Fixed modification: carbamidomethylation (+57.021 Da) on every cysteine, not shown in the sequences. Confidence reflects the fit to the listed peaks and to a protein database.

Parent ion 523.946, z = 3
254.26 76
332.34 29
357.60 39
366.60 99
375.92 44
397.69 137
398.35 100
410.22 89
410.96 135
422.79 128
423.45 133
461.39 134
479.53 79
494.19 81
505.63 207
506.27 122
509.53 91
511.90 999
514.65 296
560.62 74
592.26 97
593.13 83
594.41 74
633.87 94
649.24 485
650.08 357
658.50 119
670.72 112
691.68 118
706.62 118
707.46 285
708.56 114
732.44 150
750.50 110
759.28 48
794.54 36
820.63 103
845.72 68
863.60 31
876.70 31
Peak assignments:
  649.24 y5
  707.46 b6
  410.96 b7 2+
  461.39 b8 2+
  423.45 y7-H2O 2+
  708.56 b6 iso1
  750.50 y6
  820.63 b7
  594.41 b5
  560.62 b10-H2O 2+
  375.92 y6 2+
  863.60 y7
  332.34 y2
Candidates:
#1 K[+8.0142]QDDVLLTDTTFR[+10.0083] (prob. 55%)
#2 another sequence or form (prob. 45%)

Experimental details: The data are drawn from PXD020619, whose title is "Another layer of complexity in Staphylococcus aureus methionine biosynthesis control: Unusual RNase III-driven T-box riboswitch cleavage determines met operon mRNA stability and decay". Material from Staphylococcus aureus subsp. aureus str. Newman was analysed. The sample: strain: Newman; material: cells; medium: chemically defined medium without methionine; treatment: methionine addition after methionine deprivation; dose: 10 mM methionine. Proteolytic enzyme: trypsin. MS2 resolution: low (0.5 m/z tolerance).